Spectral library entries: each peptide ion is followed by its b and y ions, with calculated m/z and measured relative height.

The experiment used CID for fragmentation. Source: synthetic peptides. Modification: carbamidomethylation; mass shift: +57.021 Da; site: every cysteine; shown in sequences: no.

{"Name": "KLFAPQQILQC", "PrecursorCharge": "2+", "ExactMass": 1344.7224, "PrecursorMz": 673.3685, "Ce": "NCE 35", "Mz": [242.186,307.107,389.255,420.191,460.292,463.777,520.319,533.275,557.345,584.348,661.334,685.403,789.392,813.462,886.445,926.546,957.482,1039.630,1104.551,1167.688], "intensity": [12,31,19,34,100,3,7,12,3,22,7,11,2,20,100,74,35,97,6,59], "ann": ["b2","y2","b3","y3","b4","b8 2+","b9 2+","y4","b5","b10 2+","y5","b6","y6","b7","y7","b8","y8","b9","y9","b10"]}

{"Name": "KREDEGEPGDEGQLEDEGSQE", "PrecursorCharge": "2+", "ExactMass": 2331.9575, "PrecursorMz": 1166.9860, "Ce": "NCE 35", "Mz": [414.246,529.273,549.215,658.315,664.242,715.337,770.847,793.285,835.369,844.380,892.882,906.369,941.432,957.403,985.914,998.454,1029.430,1034.427,1091.449,1093.459,1102.939,1113.481,1220.491,1242.523,1299.545,1392.540,1427.603,1489.593,1540.687,1618.635,1669.730,1675.657,1784.757,1804.699,1913.800,1919.726], "intensity": [1,23,7,10,5,7,2,4,2,100,14,6,13,20,6,7,10,2,11,29,11,78,20,22,5,1,12,80,13,2,19,7,28,12,2,1], "ann": ["b3","b4","y5","b5","y6","b6","b14 2+","y7","b15 2+","b7","b16 2+","y8","b8","b17 2+","b18 2+","b9","b19 2+","y9","y10","b20 2+","y20 2+","b10","y11","b11","b12","y13","b13","y14","b14","y15","b15","y16","b16","y17","b17","y18"]}

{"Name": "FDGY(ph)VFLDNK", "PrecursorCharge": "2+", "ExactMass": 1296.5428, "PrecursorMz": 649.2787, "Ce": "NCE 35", "Mz": [261.156,263.103,320.124,376.183,489.267,518.231,563.154,575.744,636.335,662.222,735.404,809.291,922.375,978.433,1035.455,1037.402,1150.482,1151.444], "intensity": [33,22,8,49,46,27,45,16,84,20,65,27,36,14,100,44,20,11], "ann": ["y2","b2","b3","y3","y4","y8 2+","b4","y9 2+","y5","b5","y6","b6","b7","y7","y8","b8","y9","b9"]}

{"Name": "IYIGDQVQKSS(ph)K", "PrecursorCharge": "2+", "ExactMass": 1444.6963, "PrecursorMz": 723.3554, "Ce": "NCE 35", "Mz": [277.155,314.111,378.686,390.239,401.143,442.716,447.260,500.229,523.287,528.740,529.238,562.287,566.803,585.282,650.303,657.297,666.813,690.346,756.365,789.414,884.424,917.473,999.451,1045.568,1056.472,1132.600,1169.556,1299.598], "intensity": [75,9,3,23,24,4,5,2,13,16,47,62,4,100,46,76,68,73,31,48,38,38,22,54,48,26,37,8], "ann": ["b2","y2","y6 2+","b3","y3","y7 2+","b4","y8 2+","b9 2+","y9 2+","y4","b5","b10 2+","y10 2+","b11 2+","y5","y11 2+","b6","y6","b7","y7","b8","y8","b9","y9","b10","y10","b11"]}

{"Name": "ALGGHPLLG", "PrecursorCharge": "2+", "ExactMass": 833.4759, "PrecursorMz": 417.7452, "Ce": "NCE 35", "Mz": [185.128,189.123,218.619,242.150,323.687,325.685,380.229,382.227,399.260,436.230,593.341,646.367,650.362,759.451], "intensity": [28,6,2,1,2,1,62,5,9,4,2,16,100,4], "ann": ["b2","y2","b5 2+","b3","b7 2+","y7 2+","b8 2+","y8 2+","y4","b5","y6","b7","y7","b8"]}

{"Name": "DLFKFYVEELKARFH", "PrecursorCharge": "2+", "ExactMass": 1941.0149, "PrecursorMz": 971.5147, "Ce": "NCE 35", "Mz": [303.145,376.187,459.246,504.282,515.277,521.766,530.283,586.287,642.829,646.343,651.350,658.378,706.877,719.878,742.395,771.462,783.925,814.413,820.446,857.459,900.505,913.482,1029.548,1042.524,1128.616,1171.567,1284.651,1291.679,1412.746,1438.748,1483.783,1566.843,1639.884], "intensity": [16,16,36,22,4,16,91,9,7,4,64,73,16,7,7,71,20,56,91,93,91,49,100,29,62,18,36,98,24,67,13,4,9], "ann": ["y2","b3","y3","b4","y8 2+","b8 2+","y4","b9 2+","b10 2+","y10 2+","b5","y5","b11 2+","y11 2+","b12 2+","y6","y12 2+","b6","b13 2+","y13 2+","y7","b7","y8","b8","y9","b9","b10","y10","b11","y11","b12","y12","b13"]}

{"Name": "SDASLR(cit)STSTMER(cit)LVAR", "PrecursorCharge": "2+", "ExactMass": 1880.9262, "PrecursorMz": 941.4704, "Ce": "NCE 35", "Mz": [345.224,361.135,410.196,458.309,474.219,615.394,626.322,631.305,704.864,712.820,718.337,744.436,761.406,804.922,819.384,840.441,854.415,875.477,897.954,906.416,976.524,1007.464,1063.556,1138.505,1164.604,1251.636,1267.547,1408.721,1424.632,1521.805,1537.716,1636.785,1707.822], "intensity": [14,4,1,21,13,16,6,10,3,2,4,29,6,3,16,11,3,25,38,6,24,3,46,6,33,100,11,31,12,1,17,28,8], "ann": ["y3","b4","b8 2+","y4","b5","y5","y11 2+","b6","y12 2+","b13 2+","b7","y6","y13 2+","y14 2+","b8","y15 2+","b16 2+","y7","y16 2+","b9","y8","b10","y9","b11","y10","y11","b12","y12","b13","y13","b14","b15","b16"]}

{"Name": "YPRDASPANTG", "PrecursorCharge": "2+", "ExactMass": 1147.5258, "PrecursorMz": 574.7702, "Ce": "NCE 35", "Mz": [177.087,291.130,362.167,394.190,417.224,459.220,486.730,493.239,532.251,537.254,546.252,603.289,690.321,858.410,972.453], "intensity": [10,6,10,2,2,80,43,9,3,100,11,15,83,31,28], "ann": ["y2","y3","y4","b7 2+","b3","y5","b9 2+","y10 2+","b4","b10 2+","y6","b5","b6","b8","b9"]}

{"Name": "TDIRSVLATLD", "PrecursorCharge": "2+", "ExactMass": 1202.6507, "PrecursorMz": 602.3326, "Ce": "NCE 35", "Mz": [247.129,348.177,419.214,479.272,486.267,494.295,532.298,535.814,551.809,573.299,631.366,672.367,718.398,785.452,856.489,874.499,957.536,987.583], "intensity": [23,21,23,35,9,2,14,100,7,9,5,16,7,47,60,9,60,2], "ann": ["y2","y3","y4","b9 2+","b4","y9 2+","y5","b10 2+","y10 2+","b5","y6","b6","y7","b7","b8","y8","b9","y9"]}

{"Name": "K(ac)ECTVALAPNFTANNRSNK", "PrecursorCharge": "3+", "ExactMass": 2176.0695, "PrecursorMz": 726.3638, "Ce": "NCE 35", "Mz": [300.155,452.733,460.186,504.289,526.268,561.234,583.289,618.332,631.815,637.316,660.302,667.334,687.840,732.375,759.395,803.412,808.929,837.401,844.423,859.453,904.460,915.460,939.468,1003.989,1015.989,1262.624,1333.661], "intensity": [9,1,8,1,2,3,1,1,38,2,7,24,2,1,66,2,29,1,3,33,2,5,100,12,2,4,1], "ann": ["b2","y8 2+","b3","y4","y9 2+","b4","y10 2+","y5","y11 2+","b11 2+","b5","y12 2+","b12 2+","y6","y14 2+","y7","y15 2+","b15 2+","b7","y16 2+","y8","b8","y17 2+","y18 2+","b18 2+","y11","y12"]}

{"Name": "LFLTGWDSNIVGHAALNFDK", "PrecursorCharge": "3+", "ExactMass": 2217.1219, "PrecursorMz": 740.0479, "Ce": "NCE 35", "Mz": [261.160,262.140,374.244,458.238,475.292,486.749,523.251,532.313,536.283,636.335,649.846,693.362,707.372,718.392,750.876,778.409,833.419,843.915,872.426,915.468,922.950,972.490,979.492,1036.515,1053.026,1071.558], "intensity": [13,2,5,4,5,3,2,3,3,1,1,7,2,4,12,3,2,27,65,2,86,4,100,1,3,2], "ann": ["b2","y2","b3","y8 2+","b4","y9 2+","y4","b5","y10 2+","y5","y12 2+","y13 2+","y6","b6","y14 2+","y7","b7","y15 2+","y16 2+","y8","y17 2+","y9","y18 2+","b19 2+","y19 2+","y10"]}

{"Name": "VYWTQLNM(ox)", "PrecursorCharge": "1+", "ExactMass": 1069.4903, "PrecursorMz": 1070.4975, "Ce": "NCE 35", "Mz": [393.180,449.218,521.239,550.266,622.286,678.325,791.409,808.366,905.452,971.429], "intensity": [9,7,16,8,33,32,100,45,64,7], "ann": ["y3","b3","y4","b4","y5","b5","b6","y6","b7","y7"]}

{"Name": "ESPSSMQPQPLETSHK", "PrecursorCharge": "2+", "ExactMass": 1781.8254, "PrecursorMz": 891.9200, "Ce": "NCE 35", "Mz": [371.204,470.248,472.251,518.775,582.804,601.294,619.239,691.840,747.298,783.883,811.431,818.867,827.399,939.489,972.409,1036.542,1164.601,1182.546,1295.641,1311.589,1382.673], "intensity": [1,4,11,1,15,13,5,5,16,91,32,3,16,1,7,100,12,3,7,4,3], "ann": ["y3","y8 2+","y4","y9 2+","y10 2+","y5","b6","y12 2+","b7","y14 2+","y7","b15 2+","y15 2+","y8","b9","y9","y10","b11","y11","b12","y12"]}